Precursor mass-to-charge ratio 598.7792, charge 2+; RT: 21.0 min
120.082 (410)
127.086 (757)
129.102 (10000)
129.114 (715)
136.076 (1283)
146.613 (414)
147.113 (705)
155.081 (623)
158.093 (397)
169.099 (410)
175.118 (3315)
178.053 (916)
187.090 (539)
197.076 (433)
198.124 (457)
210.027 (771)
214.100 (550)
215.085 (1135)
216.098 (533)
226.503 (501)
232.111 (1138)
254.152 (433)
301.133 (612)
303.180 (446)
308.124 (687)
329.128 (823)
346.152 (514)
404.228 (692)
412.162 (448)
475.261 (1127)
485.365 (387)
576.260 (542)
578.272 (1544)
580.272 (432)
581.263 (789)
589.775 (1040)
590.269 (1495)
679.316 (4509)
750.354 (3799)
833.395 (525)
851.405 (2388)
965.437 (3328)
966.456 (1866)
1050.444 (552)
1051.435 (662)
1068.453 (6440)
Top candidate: KCNTATCATQR - 99%
Modifications: none
Cleavages seen: 10 of 10
From protein: Islet amyloid polypeptide (IAPP, P10997)
Position in protein: 34-44
Order not shown by the fragments: none
Fragment ions: y1 175.118 | y2 303.180 | y3 404.228 | y4 475.261 | y5 578.272 | y6 679.316 | y7 750.354 | y8 851.405 | y9 965.437 | y10 1068.453 | b2 232.111 | b3 346.152 | y1-NH3 158.093 | y8-H2O 833.395 | y10-H2O 1050.444 | y10-NH3 1051.435 | b2-H2O 214.100 | b2-NH3 215.085 | b3-NH3 329.128 | precursor-H2O++ 589.775 | precursor-NH3++ 590.269 | internal NT 216.098 | immonium R 129.114

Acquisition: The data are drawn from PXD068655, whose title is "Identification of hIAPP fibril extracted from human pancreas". The sample originates from Homo sapiens. Experimental condition: material: pancreas, extracted amyloid fibrils; extract: HFIP-treated fibrils, SDS-PAGE gel band at hIAPP size, in-gel tryptic digest. The digest was prepared with trypsin. Fragmentation: HCD; instrument: Q Exactive.